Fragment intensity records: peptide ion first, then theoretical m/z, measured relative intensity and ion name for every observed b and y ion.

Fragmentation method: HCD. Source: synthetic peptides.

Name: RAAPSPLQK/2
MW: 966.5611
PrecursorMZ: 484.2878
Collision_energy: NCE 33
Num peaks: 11
147.113 38 y1
228.146 2 b2
275.171 16 y2
290.664 11 b6^2
299.183 7 b3
483.267 86 b5
485.308 7 y4
580.320 4 b6
669.393 5 y6
693.404 100 b7
821.463 33 b8

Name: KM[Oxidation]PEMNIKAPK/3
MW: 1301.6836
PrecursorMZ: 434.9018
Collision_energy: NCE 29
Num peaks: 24
147.113 22 y1
222.152 2 y4^2
244.166 53 y2
251.620 2 b4^2
276.138 18 b2
278.694 4 y5^2
315.203 30 y3
335.716 3 y6^2
373.190 2 b3
401.236 6 y7^2
443.298 31 y4
465.758 4 y8^2
502.233 28 b4
514.284 100 y9^2
530.270 15 b9^2
556.382 17 y5
578.796 7 b10^2
587.802 16 y10^2
633.273 9 b5
670.425 14 y6
747.316 14 b6
801.465 15 y7
860.400 8 b7
930.508 13 y8

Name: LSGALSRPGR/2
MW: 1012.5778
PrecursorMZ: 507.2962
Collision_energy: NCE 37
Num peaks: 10
175.119 100 y1
201.123 26 b2
258.145 19 b3
329.193 59 y3
407.238 25 y8^2
450.754 80 y9^2
572.326 15 y5
685.410 26 y6
813.469 22 y8
900.501 30 y9

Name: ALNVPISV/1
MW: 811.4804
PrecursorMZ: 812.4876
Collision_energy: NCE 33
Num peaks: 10
185.128 19 b2
205.118 9 y2
299.171 100 b3
318.202 3 y3
398.240 17 b4
415.255 79 y4
495.293 6 b5
514.324 6 y5
608.377 2 b6
695.409 2 b7